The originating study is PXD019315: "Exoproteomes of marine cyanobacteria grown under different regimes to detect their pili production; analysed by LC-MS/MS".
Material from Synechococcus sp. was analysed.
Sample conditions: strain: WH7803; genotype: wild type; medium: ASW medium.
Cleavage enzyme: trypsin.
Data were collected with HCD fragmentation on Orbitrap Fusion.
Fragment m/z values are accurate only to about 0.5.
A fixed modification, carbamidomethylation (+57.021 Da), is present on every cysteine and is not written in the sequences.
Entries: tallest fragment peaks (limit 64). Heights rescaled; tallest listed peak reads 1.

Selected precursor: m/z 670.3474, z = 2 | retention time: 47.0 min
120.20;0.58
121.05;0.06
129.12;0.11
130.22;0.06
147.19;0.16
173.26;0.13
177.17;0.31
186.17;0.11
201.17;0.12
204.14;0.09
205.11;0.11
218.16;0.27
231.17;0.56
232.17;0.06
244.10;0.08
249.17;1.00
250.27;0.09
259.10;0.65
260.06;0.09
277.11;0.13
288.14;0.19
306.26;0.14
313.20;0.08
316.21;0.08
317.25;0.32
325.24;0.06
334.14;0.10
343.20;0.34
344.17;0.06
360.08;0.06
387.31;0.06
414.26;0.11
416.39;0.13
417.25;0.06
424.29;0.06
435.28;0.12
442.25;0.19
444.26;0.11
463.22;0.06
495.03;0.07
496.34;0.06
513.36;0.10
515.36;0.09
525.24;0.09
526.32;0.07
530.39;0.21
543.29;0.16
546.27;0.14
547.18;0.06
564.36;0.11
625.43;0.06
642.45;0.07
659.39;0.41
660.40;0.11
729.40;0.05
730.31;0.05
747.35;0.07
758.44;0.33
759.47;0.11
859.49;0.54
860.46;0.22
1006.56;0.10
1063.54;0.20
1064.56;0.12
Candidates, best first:
  EFGFTVENVVAK 0.99
PTMs: none
Formula: C62H94N14O19
Calculated mass: 1338.6820 Da
Error: -1.3 ppm
Explained intensity: 61%
Cleavages seen: 10 of 11
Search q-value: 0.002
Peaks accounted for: 147.19 (y1), 218.16 (y2), 317.25 (y3), 416.39 (y4), 530.39 (y5), 659.39 (y6), 758.44 (y7), 859.49 (y8), 1006.56 (y9), 1063.54 (y10), 277.11 (b2), 334.14 (b3), 129.12 (y1-H2O), 201.17 (y2-NH3), 513.36 (y5-NH3), 642.45 (y6-NH3), 259.10 (b2-H2O), 316.21 (b3-H2O), 463.22 (b4-H2O), 564.36 (b5-H2O), 249.17 (a2), 306.26 (a3), 120.20 (imm F), 660.40 (y6 M+1), 759.47 (y7 M+1), 860.46 (y8 M+1), 1064.56 (y10 M+1)